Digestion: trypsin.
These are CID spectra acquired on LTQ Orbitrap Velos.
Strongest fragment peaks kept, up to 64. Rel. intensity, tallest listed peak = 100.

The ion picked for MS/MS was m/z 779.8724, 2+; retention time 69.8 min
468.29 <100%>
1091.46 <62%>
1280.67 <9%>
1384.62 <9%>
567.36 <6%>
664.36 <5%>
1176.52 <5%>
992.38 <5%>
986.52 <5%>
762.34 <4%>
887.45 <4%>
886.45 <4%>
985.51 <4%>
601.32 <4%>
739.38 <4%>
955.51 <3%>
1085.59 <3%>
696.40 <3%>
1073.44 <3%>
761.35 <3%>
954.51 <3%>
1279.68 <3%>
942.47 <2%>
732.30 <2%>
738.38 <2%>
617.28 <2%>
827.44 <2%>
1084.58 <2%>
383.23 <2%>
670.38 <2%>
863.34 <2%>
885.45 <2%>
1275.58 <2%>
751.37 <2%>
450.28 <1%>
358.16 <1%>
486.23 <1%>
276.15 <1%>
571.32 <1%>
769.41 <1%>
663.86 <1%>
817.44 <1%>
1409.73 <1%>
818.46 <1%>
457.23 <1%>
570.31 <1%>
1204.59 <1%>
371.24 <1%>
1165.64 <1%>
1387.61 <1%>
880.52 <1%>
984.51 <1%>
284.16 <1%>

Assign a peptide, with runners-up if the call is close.
SPVVCMDMEVPPVR
Match confidence: 0.98

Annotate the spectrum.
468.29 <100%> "y4"
1091.46 <62%> "b10"
1280.67 <9%> "?"
1384.62 <9%> "b13"
567.36 <6%> "y5"
664.36 <5%> "?"
1176.52 <5%> "y10"
992.38 <5%> "b9"
986.52 <5%> "?"
762.34 <4%> "?"
887.45 <4%> "?"
886.45 <4%> "?"
985.51 <4%> "?"
601.32 <4%> "?"
739.38 <4%> "?"
955.51 <3%> "?"
1085.59 <3%> "?"
696.40 <3%> "y6"
1073.44 <3%> "b10-H2O"
761.35 <3%> "?"
954.51 <3%> "?"
1279.68 <3%> "?"
942.47 <2%> "y8"
732.30 <2%> "b7"
738.38 <2%> "?"
617.28 <2%> "b6"
827.44 <2%> "y7"
1084.58 <2%> "?"
383.23 <2%> "b4"
670.38 <2%> "?"
863.34 <2%> "b8"
885.45 <2%> "?"
1275.58 <2%> "y11"
751.37 <2%> "?"
450.28 <1%> "y4-H2O"
358.16 <1%> "?"
486.23 <1%> "b5"
276.15 <1%> "?"
571.32 <1%> "?"
769.41 <1%> "?"
663.86 <1%> "?"
817.44 <1%> "?"
1409.73 <1%> "?"
818.46 <1%> "?"
457.23 <1%> "?"
570.31 <1%> "?"
1204.59 <1%> "?"
371.24 <1%> "y3"
1165.64 <1%> "?"
1387.61 <1%> "?"
880.52 <1%> "?"
984.51 <1%> "?"
284.16 <1%> "b3"

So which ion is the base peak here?
Identity of m/z 468.29: y4 - the last 4 residues (PPVR), charge 1+.

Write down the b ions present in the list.
b3, b4, b5, b6, b7, b8, b9, b10 and b13.

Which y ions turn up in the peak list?
y3, y4, y5, y6, y7, y8, y10 and y11.